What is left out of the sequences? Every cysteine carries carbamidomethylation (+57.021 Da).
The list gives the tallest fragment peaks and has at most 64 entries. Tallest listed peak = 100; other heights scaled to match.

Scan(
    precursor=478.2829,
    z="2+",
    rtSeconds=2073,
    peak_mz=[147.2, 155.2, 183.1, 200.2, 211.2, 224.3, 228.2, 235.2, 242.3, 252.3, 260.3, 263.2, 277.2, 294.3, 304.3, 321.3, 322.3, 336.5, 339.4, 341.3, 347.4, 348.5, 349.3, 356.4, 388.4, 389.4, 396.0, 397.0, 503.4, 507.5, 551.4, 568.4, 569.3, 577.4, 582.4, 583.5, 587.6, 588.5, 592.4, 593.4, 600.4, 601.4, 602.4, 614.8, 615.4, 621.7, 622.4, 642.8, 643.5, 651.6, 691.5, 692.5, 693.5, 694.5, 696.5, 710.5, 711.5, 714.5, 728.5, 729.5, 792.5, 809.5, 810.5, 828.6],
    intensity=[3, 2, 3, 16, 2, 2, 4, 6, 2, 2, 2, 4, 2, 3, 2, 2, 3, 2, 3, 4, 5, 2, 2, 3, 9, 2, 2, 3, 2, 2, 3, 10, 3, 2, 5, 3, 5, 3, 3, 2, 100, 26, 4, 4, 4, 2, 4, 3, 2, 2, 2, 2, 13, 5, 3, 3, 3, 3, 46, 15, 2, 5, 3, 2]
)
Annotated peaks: 147.2 (y1) | 260.3 (y2) | 388.4 (y3) | 503.4 (y4) | 600.4 (y5) | 728.5 (y6) | 228.2 (b2) | 356.4 (b3) | 568.4 (b5) | 696.5 (b6) | 809.5 (b7) | 582.4 (y5-H2O) | 710.5 (y6-H2O) | 711.5 (y6-NH3) | 211.2 (b2-NH3) | 339.4 (b3-NH3) | 551.4 (b5-NH3) | 792.5 (b7-NH3) | 200.2 (a2) | 389.4 (y3 iso1) | 569.3 (b5 iso1) | 601.4 (y5 iso1) | 729.5 (y6 iso1)
Shortlist:
* NIKPDQLK (prob. 99%)
Modified residues: none
Elemental formula: C42H74N12O13
Precursor error: +1.5 ppm
Matched intensity: 69%
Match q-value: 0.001
Protein match: tRNA 2-selenouridine synthase (selU, Q6MK43)

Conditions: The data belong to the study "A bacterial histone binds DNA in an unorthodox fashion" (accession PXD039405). Experimental condition: organism: Bdellovibrio bacteriovorus; material: cells; extract: sucrose gradient top fraction (soluble cytosolic proteins); method: LTQ Orbitrap Velos, CID, 120 min stepped gradient. Protein cleavage by trypsin. Fragmentation was done with CID. The fragment scans are low resolution (about ±0.5 m/z).